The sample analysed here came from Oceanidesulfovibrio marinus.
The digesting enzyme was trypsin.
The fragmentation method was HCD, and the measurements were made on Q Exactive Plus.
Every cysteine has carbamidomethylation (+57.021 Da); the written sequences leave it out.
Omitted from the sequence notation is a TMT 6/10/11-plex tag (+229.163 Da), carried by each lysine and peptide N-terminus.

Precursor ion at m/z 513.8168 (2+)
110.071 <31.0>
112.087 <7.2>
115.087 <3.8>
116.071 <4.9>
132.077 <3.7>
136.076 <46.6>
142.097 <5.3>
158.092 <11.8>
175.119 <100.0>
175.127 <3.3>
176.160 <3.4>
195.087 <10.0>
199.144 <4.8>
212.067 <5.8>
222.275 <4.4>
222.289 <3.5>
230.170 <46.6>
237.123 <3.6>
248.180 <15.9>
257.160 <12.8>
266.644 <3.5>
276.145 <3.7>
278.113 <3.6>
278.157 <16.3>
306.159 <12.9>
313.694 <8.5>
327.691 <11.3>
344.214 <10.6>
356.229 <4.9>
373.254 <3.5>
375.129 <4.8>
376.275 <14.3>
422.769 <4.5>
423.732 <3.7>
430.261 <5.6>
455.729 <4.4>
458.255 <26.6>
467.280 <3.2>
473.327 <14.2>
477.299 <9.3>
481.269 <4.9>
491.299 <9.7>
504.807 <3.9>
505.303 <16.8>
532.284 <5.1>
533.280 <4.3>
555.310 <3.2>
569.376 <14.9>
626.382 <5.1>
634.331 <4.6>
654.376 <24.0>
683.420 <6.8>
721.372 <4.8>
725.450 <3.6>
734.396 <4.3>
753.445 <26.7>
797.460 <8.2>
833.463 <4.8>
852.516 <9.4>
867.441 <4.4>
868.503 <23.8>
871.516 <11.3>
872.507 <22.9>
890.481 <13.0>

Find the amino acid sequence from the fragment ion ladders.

The precursor at m/z 513.8168 with charge 2+ has a neutral mass of 1025.619 Da.

y series, read from the C-terminus, beginning at water plus a proton (19.018):
y1 175.119: +156.101 = R
y3 373.254: +198.135 = maybe V + V
y5 569.376: +196.122 = tentatively P + V, order unknown
y6 683.420: +114.044 = N
The gap from the last y ion to the whole peptide (MH+) is 343.21, which corresponds to N with the terminal +229.16

Series: b; read from: N-terminus; start: a proton (1.007):
b1 344.214: +343.207 = N with the terminal +229.16
b2 458.255: +114.041 = N
b3 555.310: +97.055 = P
b4 654.376: +99.066 = V
b5 753.445: +99.069 = V
b6 852.516: +99.071 = V
Taking water and the last b ion from MH+ leaves 156.10 = R

Answer: the peptide is NNPVVVR, with calculated mass 1025.618 Da.

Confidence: 99%
Annotated peaks: 112.087 Imm-R-NH3, 158.092 y1-NH3, 175.119 y1, 230.170 whole tag, 257.160 y2-NH3, 344.214 b1, 356.229 y3-NH3, 373.254 y3, 430.261 a2, 458.255 b2, 504.807 prec-H2O(2+), 505.303 prec-NH3(2+), 555.310 b3, 569.376 y5, 626.382 a4, 654.376 b4, 683.420 y6, 725.450 a5, 753.445 b5, 852.516 b6